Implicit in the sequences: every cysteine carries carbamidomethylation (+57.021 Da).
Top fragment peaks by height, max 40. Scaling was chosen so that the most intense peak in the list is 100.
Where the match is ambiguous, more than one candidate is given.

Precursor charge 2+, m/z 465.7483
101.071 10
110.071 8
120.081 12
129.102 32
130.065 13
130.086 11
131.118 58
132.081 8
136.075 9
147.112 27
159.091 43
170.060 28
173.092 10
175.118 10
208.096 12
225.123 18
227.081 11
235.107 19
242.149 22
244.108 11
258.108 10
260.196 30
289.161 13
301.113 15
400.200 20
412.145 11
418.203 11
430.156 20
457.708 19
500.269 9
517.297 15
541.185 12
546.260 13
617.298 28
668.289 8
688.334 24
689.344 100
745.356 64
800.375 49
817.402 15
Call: LQGDQELK
Estimated probability: 0.99
Modifications: none; Monoisotopic mass: 929.4818 Da; Error: +0.3 ppm; Share of listed intensity explained: 46%; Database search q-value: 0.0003
Marked peaks: 101.071 -> immonium Q; 129.102 -> y1-H2O; 130.086 -> y1-NH3; 147.112 -> y1; 225.123 -> b2-NH3; 242.149 -> b2; 260.196 -> y2; 301.113 -> internal-QGD; 400.200 -> y7-H2O^2; 430.156 -> internal-GDQE; 500.269 -> y4-NH3; 517.297 -> y4; 689.344 -> y6; 800.375 -> y7-NH3; 817.402 -> y7
Probably co-isolated: WGAAQEGGR (2+), giving 175.118 -> y1; 244.108 -> b2; 289.161 -> y3; 418.203 -> y4; 546.260 -> y5; 617.298 -> y6; 688.334 -> y7; 745.356 -> y8

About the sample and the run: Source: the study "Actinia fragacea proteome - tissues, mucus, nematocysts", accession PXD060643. In terms of species, the sample is from Actinia fragacea. Experimental condition: material: nematocysts; extract: SDT buffer protein extract, trypsin digest. Digested with trypsin. Acquisition was done on Q Exactive HF.